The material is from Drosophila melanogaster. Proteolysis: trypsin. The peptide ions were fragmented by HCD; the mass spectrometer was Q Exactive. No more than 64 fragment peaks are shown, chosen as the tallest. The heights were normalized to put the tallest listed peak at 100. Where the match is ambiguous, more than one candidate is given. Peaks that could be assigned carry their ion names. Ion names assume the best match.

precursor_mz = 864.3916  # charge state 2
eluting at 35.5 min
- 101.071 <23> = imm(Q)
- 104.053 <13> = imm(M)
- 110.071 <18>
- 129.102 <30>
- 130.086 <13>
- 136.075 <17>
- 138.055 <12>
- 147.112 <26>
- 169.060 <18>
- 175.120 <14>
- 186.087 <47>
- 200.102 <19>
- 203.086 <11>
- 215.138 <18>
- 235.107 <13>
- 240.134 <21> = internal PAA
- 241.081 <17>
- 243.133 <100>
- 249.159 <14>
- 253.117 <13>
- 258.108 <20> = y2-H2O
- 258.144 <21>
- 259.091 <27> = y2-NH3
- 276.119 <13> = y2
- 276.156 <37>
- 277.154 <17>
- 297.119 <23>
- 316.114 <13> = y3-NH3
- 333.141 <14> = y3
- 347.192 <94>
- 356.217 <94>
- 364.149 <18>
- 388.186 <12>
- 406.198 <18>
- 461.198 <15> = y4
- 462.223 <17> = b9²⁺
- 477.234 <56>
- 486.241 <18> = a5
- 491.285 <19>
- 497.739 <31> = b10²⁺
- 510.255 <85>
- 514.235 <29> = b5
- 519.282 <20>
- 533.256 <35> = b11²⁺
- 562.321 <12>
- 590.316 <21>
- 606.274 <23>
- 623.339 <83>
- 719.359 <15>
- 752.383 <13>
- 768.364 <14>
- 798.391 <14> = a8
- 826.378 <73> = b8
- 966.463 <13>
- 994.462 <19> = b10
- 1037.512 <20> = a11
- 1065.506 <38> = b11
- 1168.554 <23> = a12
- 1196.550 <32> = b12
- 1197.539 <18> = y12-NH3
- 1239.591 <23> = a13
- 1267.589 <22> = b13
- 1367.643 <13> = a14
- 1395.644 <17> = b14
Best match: RGGNEPTNPAAMAQGQE
Match confidence: 99%
Mods: none | Monoisotopic mass: 1726.7693 Da | Cleavages seen: 9 of 16 | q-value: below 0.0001 | Precursor neutral mass: 1726.769 Da | Stretches of unproven order: R1-E5, P6-N8, Q16-E17